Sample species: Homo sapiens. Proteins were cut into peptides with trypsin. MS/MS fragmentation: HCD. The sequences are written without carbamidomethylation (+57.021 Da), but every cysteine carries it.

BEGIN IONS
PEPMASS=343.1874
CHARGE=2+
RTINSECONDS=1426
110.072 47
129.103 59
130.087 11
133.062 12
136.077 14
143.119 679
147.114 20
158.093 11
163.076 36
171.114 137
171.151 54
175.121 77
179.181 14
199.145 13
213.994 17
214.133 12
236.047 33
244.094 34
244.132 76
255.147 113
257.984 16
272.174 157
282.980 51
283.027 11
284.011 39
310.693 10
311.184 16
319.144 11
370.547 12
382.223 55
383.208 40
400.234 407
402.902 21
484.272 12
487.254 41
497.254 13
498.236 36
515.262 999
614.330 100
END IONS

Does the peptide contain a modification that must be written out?
Negative.

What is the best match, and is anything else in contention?
AVDQPR [confident]

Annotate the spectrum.
515.262,y4
143.119,a2
400.234,y3
272.174,y2
171.114,b2
255.147,y2-NH3
614.330,y5
175.121,y1
382.223,y3-H2O
383.208,y3-NH3
498.236,y4-NH3
244.094,internal DQ
497.254,y4-H2O
158.093,y1-NH3

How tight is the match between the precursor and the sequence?
Calculated m/z 343.1850 implies an error of +6.9 ppm.

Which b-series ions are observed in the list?
b2.